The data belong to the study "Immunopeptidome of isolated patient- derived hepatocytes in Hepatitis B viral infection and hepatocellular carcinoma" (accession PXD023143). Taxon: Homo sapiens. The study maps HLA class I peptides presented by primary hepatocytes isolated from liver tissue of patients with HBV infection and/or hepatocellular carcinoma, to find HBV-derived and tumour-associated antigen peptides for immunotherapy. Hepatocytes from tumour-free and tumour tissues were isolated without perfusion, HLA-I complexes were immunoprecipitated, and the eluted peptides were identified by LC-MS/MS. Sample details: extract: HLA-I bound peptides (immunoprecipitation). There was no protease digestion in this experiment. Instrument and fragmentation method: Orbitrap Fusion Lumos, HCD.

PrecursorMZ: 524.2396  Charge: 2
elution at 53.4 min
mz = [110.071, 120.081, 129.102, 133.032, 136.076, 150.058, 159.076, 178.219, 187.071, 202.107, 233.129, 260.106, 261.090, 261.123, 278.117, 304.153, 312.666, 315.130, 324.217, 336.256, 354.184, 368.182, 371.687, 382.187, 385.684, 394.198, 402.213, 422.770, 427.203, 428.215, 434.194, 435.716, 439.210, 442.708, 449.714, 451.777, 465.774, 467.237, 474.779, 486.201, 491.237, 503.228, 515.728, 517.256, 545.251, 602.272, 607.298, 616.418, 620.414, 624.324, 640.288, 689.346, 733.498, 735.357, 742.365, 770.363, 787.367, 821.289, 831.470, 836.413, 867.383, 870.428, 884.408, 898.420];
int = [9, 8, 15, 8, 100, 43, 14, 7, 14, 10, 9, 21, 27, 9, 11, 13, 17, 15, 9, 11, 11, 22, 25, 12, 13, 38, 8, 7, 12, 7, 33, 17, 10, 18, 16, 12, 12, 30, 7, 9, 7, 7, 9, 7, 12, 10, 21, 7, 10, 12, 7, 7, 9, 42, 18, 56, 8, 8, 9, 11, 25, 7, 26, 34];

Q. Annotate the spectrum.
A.
150.058 y1
278.117 y2
503.228 y5
640.288 y6
884.408 y8
442.708 y8++
261.123 b2
545.251 b4
602.272 b5
770.363 b7
385.684 b7++
898.420 b8
449.714 b8++
260.106 y2-H2O
261.090 y2-NH3
486.201 y5-NH3
867.383 y8-NH3
434.194 y8-NH3++
233.129 a2
517.256 a4
742.365 a7
870.428 a8
515.728 parent-NH3++
382.187 internal PFH
439.210 internal PFHG
607.298 internal PFHGPA
110.071 Imm-H
120.081 Imm-F
136.076 Imm-Y

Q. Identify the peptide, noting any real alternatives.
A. YPFHGPAQM
Conf.: very high
Could also be: nothing close